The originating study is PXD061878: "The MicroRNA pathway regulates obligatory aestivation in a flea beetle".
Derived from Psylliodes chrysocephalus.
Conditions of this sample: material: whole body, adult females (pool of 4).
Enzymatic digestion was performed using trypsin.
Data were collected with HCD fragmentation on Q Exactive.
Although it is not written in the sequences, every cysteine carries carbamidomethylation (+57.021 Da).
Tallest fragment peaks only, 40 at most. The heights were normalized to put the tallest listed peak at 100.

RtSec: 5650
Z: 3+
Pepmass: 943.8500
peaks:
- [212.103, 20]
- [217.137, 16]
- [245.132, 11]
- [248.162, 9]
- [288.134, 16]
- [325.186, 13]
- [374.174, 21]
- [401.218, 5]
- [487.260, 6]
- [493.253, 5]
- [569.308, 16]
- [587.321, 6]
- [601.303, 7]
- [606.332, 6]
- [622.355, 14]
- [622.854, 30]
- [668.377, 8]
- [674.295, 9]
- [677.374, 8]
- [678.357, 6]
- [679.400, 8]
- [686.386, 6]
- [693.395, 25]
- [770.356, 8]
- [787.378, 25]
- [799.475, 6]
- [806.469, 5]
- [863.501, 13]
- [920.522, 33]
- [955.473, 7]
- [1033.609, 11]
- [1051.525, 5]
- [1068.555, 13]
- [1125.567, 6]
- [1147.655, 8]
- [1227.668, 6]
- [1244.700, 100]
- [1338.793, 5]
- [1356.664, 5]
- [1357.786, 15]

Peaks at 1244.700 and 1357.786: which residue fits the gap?
That is a gap of 113.086, so it matches leucine or isoleucine (L/I) (residue mass 113.084).

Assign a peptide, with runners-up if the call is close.
#1 MIEINWPAIGFTVLPNLGGIAGGFITK (confidence 99%)

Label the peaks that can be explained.
int PN 212.103
a2+ 217.137
b2+ 245.132
y2+ 248.162
int LPN 325.186
b3+ 374.174
b4+ 487.260
int PAIGFT 587.321
b5+ 601.303
y6+ 622.355
y13++ 622.854
y14++ 679.400
y7+ 693.395
b6-NH3+ 770.356
b6+ 787.378
y8+ 806.469
y9+ 863.501
y10+ 920.522
b8+ 955.473
y11+ 1033.609
b9-NH3+ 1051.525
b9+ 1068.555
b10+ 1125.567
y12+ 1147.655
y13-NH3+ 1227.668
y13+ 1244.700
b12-NH3+ 1356.664
y14+ 1357.786

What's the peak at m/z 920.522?
m/z 920.522 represents y10+, namely the last 10 residues (GGIAGGFITK), charge 1+.

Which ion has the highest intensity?
For m/z 1244.700, the assignment is y13+: the last 13 residues (PNLGGIAGGFITK), charge 1+.

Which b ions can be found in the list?
b2, b3, b4, b5, b6, b8, b9 and b10.

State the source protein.
Translocator protein (PSYICH_LOCUS15644, A0A9P0GL14), residues 1 to 27.